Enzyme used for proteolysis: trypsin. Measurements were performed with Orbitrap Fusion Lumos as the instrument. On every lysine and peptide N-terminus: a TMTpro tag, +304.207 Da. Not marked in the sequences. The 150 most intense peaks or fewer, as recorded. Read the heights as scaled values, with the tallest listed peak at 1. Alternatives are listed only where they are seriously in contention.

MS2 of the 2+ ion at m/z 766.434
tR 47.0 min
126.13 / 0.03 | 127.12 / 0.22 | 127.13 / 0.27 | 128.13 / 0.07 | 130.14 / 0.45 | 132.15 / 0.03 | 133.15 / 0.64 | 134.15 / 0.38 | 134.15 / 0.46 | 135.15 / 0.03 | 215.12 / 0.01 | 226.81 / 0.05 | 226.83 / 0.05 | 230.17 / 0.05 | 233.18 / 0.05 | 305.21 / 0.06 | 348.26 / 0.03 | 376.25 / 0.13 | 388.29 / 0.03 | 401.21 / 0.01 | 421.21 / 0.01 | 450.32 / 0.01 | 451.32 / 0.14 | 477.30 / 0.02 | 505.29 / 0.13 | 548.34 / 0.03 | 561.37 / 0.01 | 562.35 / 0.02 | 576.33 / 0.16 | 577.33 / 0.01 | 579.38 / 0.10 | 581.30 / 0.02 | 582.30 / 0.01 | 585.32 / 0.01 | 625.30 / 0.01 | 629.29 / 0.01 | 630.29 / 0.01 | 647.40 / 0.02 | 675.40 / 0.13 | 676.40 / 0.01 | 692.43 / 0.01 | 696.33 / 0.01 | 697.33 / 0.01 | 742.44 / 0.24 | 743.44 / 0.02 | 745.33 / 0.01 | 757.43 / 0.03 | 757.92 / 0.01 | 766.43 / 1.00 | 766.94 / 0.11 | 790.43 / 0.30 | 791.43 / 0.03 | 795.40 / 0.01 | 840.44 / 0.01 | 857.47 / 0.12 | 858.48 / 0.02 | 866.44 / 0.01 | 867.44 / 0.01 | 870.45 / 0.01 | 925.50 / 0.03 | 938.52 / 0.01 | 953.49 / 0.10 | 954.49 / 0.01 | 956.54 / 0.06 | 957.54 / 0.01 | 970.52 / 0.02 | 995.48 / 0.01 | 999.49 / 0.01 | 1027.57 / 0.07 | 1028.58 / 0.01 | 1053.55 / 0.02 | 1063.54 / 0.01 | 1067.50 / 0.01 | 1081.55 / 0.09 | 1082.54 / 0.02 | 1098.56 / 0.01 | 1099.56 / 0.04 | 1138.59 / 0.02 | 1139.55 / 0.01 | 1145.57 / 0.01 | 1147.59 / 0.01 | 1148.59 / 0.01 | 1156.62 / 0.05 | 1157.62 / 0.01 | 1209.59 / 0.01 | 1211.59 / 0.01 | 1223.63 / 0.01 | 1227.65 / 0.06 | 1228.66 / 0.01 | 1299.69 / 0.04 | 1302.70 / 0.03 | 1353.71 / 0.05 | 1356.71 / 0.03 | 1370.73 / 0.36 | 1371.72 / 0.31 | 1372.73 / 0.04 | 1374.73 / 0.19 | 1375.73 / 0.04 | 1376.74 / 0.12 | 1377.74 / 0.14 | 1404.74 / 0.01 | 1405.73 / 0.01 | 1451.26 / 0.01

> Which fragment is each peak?
451.32: y1 +K; 579.38: y2 +Q; 742.44: y3 +Y; 857.47: y4 +D; 956.54: y5 +V; 1027.57: y6 +A; 1156.62: y7 +E; 376.25: b1 +A; 505.29: b2 +E; 576.33: b3 +A; 675.40: b4 +V; 790.43: b5 +D; 953.49: b6 +Y; 1081.55: b7 +Q; 561.37: y2-18; 562.35: y2-17; 840.44: y4-17; 938.52: y5-18; 1063.54: b7-18; 348.26: a1; 477.30: a2; 548.34: a3; 647.40: a4; 925.50: a6; 1053.55: a7; 757.43: precursor-18^2; 766.43: precursor^2; 305.21: tag ion; 126.13: tag reporter; 127.12: tag reporter; 127.13: tag reporter; 128.13: tag reporter; 130.14: tag reporter; 132.15: tag reporter; 133.15: tag reporter; 134.15: tag reporter; 134.15: tag reporter; 135.15: tag reporter; 577.33: b3 M+1; 676.40: b4 M+1; 743.44: y3 M+1; 766.94: precursor^2 M+1; 791.43: b5 M+1; 858.48: y4 M+1; 954.49: b6 M+1; 957.54: y5 M+1; 1028.58: y6 M+1; 1082.54: b7 M+1; 1157.62: y7 M+1

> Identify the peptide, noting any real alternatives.
#1 AEAVDYQK - 99%

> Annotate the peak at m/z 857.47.
m/z 857.47: y4, the last 4 residues (DYQK), charge 1+.